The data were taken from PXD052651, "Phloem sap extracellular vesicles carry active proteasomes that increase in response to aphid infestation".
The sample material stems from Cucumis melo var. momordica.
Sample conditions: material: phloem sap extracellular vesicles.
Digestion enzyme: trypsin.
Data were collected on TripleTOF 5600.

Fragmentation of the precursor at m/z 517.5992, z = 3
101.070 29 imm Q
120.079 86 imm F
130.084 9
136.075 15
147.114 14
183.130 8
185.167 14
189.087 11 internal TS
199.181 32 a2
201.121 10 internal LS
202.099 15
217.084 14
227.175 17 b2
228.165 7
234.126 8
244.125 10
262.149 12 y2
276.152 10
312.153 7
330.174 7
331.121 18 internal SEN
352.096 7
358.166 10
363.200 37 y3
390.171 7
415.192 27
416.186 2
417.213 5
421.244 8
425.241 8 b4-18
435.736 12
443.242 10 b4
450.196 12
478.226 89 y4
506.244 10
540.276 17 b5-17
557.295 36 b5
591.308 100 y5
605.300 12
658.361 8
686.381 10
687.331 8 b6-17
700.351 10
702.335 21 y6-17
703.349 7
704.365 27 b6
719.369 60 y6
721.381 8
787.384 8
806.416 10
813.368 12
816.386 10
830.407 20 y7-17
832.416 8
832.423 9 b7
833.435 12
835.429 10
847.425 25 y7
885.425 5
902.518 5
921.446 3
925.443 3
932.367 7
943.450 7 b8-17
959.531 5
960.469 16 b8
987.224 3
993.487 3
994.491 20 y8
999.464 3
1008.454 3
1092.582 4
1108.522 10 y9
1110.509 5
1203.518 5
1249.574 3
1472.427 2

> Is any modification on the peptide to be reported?
No, none to report.

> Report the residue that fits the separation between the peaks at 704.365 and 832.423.
Between the peaks lies a gap of 128.058, matching glutamine (Q), for which the residue mass is 128.059.

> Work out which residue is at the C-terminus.
R, that is, arginine.

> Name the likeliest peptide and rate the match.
{"LLSENFQQLDTSR": 0.99}

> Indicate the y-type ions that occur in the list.
y2, y3, y4, y5, y6, y7, y8 and y9.